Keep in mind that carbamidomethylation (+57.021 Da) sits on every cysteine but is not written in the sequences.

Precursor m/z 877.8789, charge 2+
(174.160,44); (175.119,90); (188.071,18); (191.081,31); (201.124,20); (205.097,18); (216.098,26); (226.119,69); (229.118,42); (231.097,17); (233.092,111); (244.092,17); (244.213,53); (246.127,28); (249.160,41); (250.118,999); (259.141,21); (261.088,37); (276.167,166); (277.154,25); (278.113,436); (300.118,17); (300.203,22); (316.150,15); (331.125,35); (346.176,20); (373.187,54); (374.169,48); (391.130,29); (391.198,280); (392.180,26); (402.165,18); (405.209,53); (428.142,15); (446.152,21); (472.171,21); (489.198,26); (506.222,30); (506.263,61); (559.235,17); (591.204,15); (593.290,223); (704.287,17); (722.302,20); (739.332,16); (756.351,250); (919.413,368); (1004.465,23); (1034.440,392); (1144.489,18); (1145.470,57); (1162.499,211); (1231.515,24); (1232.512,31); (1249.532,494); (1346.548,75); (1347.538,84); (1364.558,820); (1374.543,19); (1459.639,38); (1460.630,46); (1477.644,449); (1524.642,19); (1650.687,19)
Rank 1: NYLDSQDYYSTETR
Chance of being right: 0.99
Alternatives: none in contention
Modifications: none
Calculated monoisotopic mass: 1753.7431 Da
Share of listed intensity explained: 90%
Protein match: VASt domain-containing protein (EHI_024350, C4M0I0)
Location: 488-501
Organism: Entamoeba histolytica
Observed mass: 1753.743 Da
Stretches of unproven order: N1-Y2, S10-T11
Peaks accounted for:
(174.160,44) "unassigned"; (175.119,90) "y(1)"; (188.071,18) "unassigned"; (191.081,31) "unassigned"; (201.124,20) "internal-LD-CO"; (205.097,18) "unassigned"; (216.098,26) "internal-SQ"; (226.119,69) "unassigned"; (229.118,42) "internal-LD"; (231.097,17) "internal-TE"; (233.092,111) "unassigned"; (244.092,17) "internal-QD"; (244.213,53) "unassigned"; (246.127,28) "unassigned"; (249.160,41) "internal-YL-CO"; (250.118,999) "a(2)"; (259.141,21) "y(2)-NH3"; (261.088,37) "b(2)-NH3"; (276.167,166) "y(2)"; (277.154,25) "internal-YL"; (278.113,436) "b(2)"; (300.118,17) "unassigned"; (300.203,22) "unassigned"; (316.150,15) "internal-LDS"; (331.125,35) "internal-DSQ"; (346.176,20) "unassigned"; (373.187,54) "b(3)-H2O"; (374.169,48) "b(3)-NH3"; (391.130,29) "unassigned"; (391.198,280) "b(3)"; (392.180,26) "internal-YLD"; (402.165,18) "unassigned"; (405.209,53) "y(3)"; (428.142,15) "unassigned"; (446.152,21) "internal-DSQD"; (472.171,21) "unassigned"; (489.198,26) "b(4)-NH3"; (506.222,30) "b(4)"; (506.263,61) "unassigned"; (559.235,17) "unassigned"; (591.204,15) "unassigned"; (593.290,223) "y(5)"; (704.287,17) "b(6)-NH3"; (722.302,20) "unassigned"; (739.332,16) "y(12) 2+"; (756.351,250) "y(6)"; (919.413,368) "y(7)"; (1004.465,23) "unassigned"; (1034.440,392) "y(8)"; (1144.489,18) "y(9)-H2O"; (1145.470,57) "y(9)-NH3"; (1162.499,211) "y(9)"; (1231.515,24) "y(10)-H2O"; (1232.512,31) "y(10)-NH3"; (1249.532,494) "y(10)"; (1346.548,75) "y(11)-H2O"; (1347.538,84) "y(11)-NH3"; (1364.558,820) "y(11)"; (1374.543,19) "unassigned"; (1459.639,38) "y(12)-H2O"; (1460.630,46) "y(12)-H2O M+1"; (1477.644,449) "y(12)"; (1524.642,19) "unassigned"; (1650.687,19) "unassigned"

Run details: Source organism: Entamoeba histolytica HM-1:IMSS. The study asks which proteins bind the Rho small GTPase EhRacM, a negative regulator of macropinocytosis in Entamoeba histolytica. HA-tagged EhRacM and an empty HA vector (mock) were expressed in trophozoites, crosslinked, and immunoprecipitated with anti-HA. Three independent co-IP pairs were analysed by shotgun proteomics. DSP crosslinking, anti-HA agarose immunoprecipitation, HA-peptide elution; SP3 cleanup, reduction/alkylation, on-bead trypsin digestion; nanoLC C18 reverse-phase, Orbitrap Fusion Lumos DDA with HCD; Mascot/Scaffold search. Sample conditions: strain: HM-1:IMSS; material: trophozoites; genotype: HA-EhRacM overexpression; treatment: DSP crosslinking; medium: BIS medium; extract: anti-HA co-immunoprecipitation eluate. Digestion of the proteins employed trypsin. Data acquired on Orbitrap Fusion Lumos.